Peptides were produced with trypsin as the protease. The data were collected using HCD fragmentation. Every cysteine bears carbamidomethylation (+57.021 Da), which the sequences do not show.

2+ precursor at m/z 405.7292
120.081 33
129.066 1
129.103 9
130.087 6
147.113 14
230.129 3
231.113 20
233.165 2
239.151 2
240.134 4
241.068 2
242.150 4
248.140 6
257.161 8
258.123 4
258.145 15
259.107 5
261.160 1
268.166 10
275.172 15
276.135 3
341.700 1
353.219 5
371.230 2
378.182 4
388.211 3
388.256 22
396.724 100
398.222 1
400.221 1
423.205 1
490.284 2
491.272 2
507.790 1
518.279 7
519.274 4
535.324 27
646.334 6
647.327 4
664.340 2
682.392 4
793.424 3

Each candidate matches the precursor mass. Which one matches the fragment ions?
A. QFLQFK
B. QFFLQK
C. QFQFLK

Answer: B
Matched b and y fragment ions: 7 for A, 10 for B and 7 for C.

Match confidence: 98%
Peak identities:
396.724,parent-18^2
120.081,immonium F
535.324,y4
388.256,y3
258.145,y2-17
275.172,y2
147.113,y1
268.166,y4^2
129.103,y1-18
257.161,y2-18
518.279,b4-18
130.087,y1-17
248.140,a2
646.334,b5-18
259.107,b2-17
682.392,y5
242.150,internal LQ
258.123,b2-18
276.135,b2
371.230,y3-17
233.165,internal FL-28
664.340,b5
261.160,internal FL
341.700,y5^2
423.205,b3